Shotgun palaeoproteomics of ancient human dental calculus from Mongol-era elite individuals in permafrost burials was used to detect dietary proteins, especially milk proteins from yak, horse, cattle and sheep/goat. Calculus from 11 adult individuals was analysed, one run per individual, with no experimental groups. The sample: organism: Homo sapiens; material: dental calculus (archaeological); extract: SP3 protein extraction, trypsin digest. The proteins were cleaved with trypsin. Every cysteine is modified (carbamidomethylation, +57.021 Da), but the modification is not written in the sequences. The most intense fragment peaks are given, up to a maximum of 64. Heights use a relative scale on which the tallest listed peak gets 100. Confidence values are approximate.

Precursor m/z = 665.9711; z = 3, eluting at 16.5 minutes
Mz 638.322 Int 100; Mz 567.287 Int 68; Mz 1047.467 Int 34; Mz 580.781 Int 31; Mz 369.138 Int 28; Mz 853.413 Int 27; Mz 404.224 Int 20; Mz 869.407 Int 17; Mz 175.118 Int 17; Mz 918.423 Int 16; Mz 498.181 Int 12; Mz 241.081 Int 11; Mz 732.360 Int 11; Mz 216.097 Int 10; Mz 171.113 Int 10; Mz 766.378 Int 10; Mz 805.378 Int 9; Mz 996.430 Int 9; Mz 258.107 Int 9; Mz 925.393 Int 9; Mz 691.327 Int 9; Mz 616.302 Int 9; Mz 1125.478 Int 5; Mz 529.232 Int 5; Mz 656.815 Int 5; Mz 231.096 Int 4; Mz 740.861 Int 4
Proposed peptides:
  EEQEVRN[+0.9840]GAESQAYQTR, high
Mods: deamidation on N7
Formula: C80H126N26O34
Calculated mass: 1994.8930 Da
Precursor error: -0.8 ppm
Intensity explained: 76%
Bond coverage: 10 of 16
Order not fixed by the main ion series: R6-E10, Q15-T16
Explained peaks:
Mz 638.322 Int 100 [y5]; Mz 567.287 Int 68 [y4]; Mz 1047.467 Int 34 [?]; Mz 580.781 Int 31 [?]; Mz 369.138 Int 28 [b3-H2O]; Mz 853.413 Int 27 [y7]; Mz 404.224 Int 20 [y3]; Mz 869.407 Int 17 [y15 2+]; Mz 175.118 Int 17 [y1]; Mz 918.423 Int 16 [?]; Mz 498.181 Int 12 [b4-H2O]; Mz 241.081 Int 11 [b2-H2O]; Mz 732.360 Int 11 [?]; Mz 216.097 Int 10 [internal SQ]; Mz 171.113 Int 10 [?]; Mz 766.378 Int 10 [y6]; Mz 805.378 Int 9 [y14 2+]; Mz 996.430 Int 9 [b9-H2O]; Mz 258.107 Int 9 [internal EQ]; Mz 925.393 Int 9 [b8-H2O]; Mz 691.327 Int 9 [y12 2+]; Mz 616.302 Int 9 [?]; Mz 1125.478 Int 5 [b10-H2O]; Mz 529.232 Int 5 [?]; Mz 656.815 Int 5 [?]; Mz 231.096 Int 4 [a2]; Mz 740.861 Int 4 [y13 2+]